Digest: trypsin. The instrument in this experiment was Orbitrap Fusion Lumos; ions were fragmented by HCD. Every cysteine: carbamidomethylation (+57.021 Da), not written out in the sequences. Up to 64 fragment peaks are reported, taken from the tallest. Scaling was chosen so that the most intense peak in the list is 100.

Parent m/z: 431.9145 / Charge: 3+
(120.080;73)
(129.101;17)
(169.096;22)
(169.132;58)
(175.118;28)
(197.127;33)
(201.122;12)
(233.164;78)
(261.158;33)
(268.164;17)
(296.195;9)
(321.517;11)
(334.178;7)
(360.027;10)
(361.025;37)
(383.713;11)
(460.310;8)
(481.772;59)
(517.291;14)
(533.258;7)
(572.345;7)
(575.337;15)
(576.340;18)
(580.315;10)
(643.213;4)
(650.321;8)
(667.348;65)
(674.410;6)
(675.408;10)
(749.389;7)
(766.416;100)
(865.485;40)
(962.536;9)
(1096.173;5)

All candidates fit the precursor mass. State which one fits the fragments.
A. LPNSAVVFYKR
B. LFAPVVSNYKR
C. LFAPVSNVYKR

B, peptide LFAPVVSNYKR. Tally of matched b and y ions: 1 for A, 11 for B and 8 for C.

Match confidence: very high
Labelled peaks: 120.08: F immonium, 169.10: int AP, 169.13: int PV-CO, 175.12: y1, 197.13: int PV, 233.16: a2, 261.16: b2, 268.16: int APV, 296.20: int PVV, 321.52: y8+++, 334.18: y5++, 383.71: y6++, 481.77: y8++, 517.29: y9++, 580.32: y4, 650.32: y5-NH3, 667.35: y5, 749.39: y6-NH3, 766.42: y6, 865.49: y7, 962.54: y8